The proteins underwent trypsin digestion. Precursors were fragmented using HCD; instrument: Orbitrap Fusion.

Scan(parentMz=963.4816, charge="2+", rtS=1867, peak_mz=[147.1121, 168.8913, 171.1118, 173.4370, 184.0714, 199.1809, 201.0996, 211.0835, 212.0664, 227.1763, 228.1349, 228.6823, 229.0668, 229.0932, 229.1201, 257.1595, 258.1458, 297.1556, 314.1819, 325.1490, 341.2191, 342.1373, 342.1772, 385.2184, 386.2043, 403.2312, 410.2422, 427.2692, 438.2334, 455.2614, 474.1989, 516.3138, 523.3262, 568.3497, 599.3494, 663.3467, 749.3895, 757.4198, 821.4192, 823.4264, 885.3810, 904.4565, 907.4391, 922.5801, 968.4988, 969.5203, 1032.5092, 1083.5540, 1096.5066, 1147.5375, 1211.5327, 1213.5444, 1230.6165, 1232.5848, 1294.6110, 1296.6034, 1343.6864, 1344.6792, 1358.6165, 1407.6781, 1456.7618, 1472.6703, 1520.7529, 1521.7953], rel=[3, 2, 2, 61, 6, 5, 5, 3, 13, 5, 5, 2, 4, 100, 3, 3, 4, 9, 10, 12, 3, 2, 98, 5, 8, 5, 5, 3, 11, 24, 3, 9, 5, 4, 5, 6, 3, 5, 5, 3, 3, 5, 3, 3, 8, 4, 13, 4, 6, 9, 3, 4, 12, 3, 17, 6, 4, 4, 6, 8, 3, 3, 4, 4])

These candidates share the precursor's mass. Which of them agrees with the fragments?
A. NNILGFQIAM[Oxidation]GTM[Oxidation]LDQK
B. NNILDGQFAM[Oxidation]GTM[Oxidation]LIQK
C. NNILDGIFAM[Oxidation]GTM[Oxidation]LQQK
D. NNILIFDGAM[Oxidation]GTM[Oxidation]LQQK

D, which is NNILIFDGAM[Oxidation]GTM[Oxidation]LQQK. b and y ions with a match: 4 for A, 4 for B, 8 for C and 12 for D.

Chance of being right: 0.99
Peak identities:
m/z 147.1121: y1
m/z 199.1809: internal-IL-CO
m/z 201.0996: a2
m/z 211.0835: b2-H2O
m/z 212.0664: b2-NH3
m/z 227.1763: internal-IL
m/z 228.1349: internal-NI
m/z 229.0932: b2
m/z 257.1595: y2-H2O
m/z 258.1458: y2-NH3
m/z 314.1819: a3
m/z 325.1490: b3-NH3
m/z 341.2191: internal-NIL
m/z 342.1772: b3
m/z 385.2184: y3-H2O
m/z 386.2043: y3-NH3
m/z 403.2312: y3
m/z 427.2692: a4
m/z 438.2334: b4-NH3
m/z 455.2614: b4
m/z 516.3138: y4
m/z 568.3497: b5
m/z 599.3494: y5-CH4SO
m/z 663.3467: y5
m/z 757.4198: y7-CH4SO
m/z 821.4192: y7
m/z 904.4565: y8-CH4SO
m/z 1032.5092: y10-CH4SO
m/z 1096.5066: y10
m/z 1147.5375: y11-CH4SO
m/z 1211.5327: y11
m/z 1294.6110: y12-CH4SO
m/z 1358.6165: y12